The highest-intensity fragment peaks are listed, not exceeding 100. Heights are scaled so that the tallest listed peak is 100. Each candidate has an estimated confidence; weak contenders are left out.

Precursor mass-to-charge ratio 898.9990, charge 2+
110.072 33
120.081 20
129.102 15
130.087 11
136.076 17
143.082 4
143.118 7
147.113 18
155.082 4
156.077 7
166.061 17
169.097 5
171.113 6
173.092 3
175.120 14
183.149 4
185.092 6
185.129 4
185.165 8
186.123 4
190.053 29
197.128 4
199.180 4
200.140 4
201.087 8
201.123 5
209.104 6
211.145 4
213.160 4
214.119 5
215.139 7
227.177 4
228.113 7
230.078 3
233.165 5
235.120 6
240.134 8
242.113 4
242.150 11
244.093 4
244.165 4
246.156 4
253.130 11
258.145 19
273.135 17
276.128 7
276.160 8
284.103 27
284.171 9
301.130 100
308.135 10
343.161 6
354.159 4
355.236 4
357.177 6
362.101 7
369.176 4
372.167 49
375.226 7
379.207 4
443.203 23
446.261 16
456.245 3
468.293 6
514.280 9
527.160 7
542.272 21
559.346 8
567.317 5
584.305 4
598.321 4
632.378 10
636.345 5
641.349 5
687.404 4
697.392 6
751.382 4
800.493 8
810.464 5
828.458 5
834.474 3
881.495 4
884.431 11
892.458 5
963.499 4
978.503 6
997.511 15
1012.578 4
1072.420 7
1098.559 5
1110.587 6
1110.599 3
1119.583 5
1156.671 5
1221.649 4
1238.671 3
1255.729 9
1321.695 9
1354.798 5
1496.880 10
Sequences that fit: {"YHAAVVNEILQIAVEK": "99%"}
Formula: C82H133N21O24
Mass error: +0.1 ppm
Matched intensity: 58%
Cleavages seen: 13 of 15
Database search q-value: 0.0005
Precursor neutral mass: 1795.983 Da
Order taken from the database: Y1-H2, N7-E8
Annotation:
| m/z | ion |
|---|---|
| 301.130 | b2 |
| 372.167 | b3 |
| 110.072 | imm H |
| 443.203 | b4 |
| 542.272 | b5 |
| 258.145 | y2-H2O |
| 147.113 | y1 |
| 273.135 | a2 |
| 136.076 | imm Y |
| 446.261 | y4 |
| 997.511 | b9 |
| 129.102 | y1-H2O |
| 130.087 | y1-NH3 |
| 242.150 | int(LQ) |
| 884.431 | b8 |
| 1496.880 | y14 |
| 1255.729 | y11 |
| 514.280 | a5 |
| 559.346 | y5 |
| 276.160 | y2 |
| 800.493 | y7 |
| 143.118 | int(AV-CO) |
| 375.226 | y3 |
| 209.104 | int(HA) |
| 357.177 | int(NEI) |
| 171.113 | int(AV) |
| 343.161 | int(VNE) |
| 641.349 | b6 |
| 214.119 | int(VN) |
| 1156.671 | y10 |
| 1354.798 | y12 |
| 244.093 | int(NE) |
| 354.159 | b3-H2O |
| 687.404 | y6 |
| 199.180 | int(IL-CO) |
| 186.123 | int(VN-CO) |
| 379.207 | int(HAAV) |
| 143.082 | int(AA) |
| 185.129 | int(IA) |
| 355.236 | int(ILQ) |
| 1221.649 | b11-NH3 |
| 227.177 | int(IL) |
| 1238.671 | b11 |
| 1110.599 | b10 |
| 456.245 | int(VNEI) |

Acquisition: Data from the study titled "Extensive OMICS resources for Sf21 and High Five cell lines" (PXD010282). Species in the dataset: Spodoptera frugiperda and Trichoplusia ni. Conditions of this sample: strain: Sf21; material: cells; extract: tryptic peptides, high pH reversed-phase prefractionated; method: MaxQuant Andromeda peak list, HCD FTMS. Protein digestion was performed with trypsin. Fragments with a clear isotope pattern were recalculated as singly charged ions.